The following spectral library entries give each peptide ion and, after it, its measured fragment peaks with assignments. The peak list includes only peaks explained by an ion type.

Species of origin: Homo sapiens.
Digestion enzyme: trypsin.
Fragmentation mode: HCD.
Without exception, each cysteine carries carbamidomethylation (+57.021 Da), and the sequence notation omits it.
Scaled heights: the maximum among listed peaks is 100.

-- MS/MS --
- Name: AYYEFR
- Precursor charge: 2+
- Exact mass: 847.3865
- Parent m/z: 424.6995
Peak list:
120.0810 ... 4 Imm-F
136.0759 ... 90 Imm-Y
158.0925 ... 5 y1-NH3
175.1192 ... 12 y1
207.1130 ... 73 a2
235.1077 ... 10 b2
265.1180 ... 3 int YE-CO
293.1134 ... 6 int YE
299.1395 ... 4 y4-NH3^2
305.1606 ... 8 y2-NH3
322.1875 ... 42 y2
416.1911 ... 2 precursor-NH3^2
433.2198 ... 3 y3-H2O
434.2057 ... 1 y3-NH3
451.2305 ... 22 y3
596.2795 ... 1 y4-H2O
597.2686 ... 4 y4-NH3
614.2936 ... 100 y4
777.3578 ... 11 y5
Posterior probability: 0.99

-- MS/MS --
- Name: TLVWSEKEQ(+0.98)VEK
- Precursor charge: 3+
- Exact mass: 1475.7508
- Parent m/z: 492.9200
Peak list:
102.0555 ... 7 Imm-E
129.1024 ... 13 y1-H2O
130.0863 ... 7 y1-NH3
147.1130 ... 12 y1
159.0917 ... 25 Imm-W
187.1443 ... 100 a2
215.1393 ... 29 b2
276.1554 ... 3 y2
286.1558 ... 11 int VW
375.2229 ... 6 y3
489.2409 ... 8 y8^2
569.3163 ... 8 b5-H2O
573.7706 ... 7 y9-NH3^2
582.2831 ... 27 y9^2
631.8167 ... 27 y10^2
688.3542 ... 3 y11^2
761.4016 ... 7 y6
890.4396 ... 8 y7
977.4810 ... 29 y8
1163.5444 ... 6 y9
Posterior probability: 0.90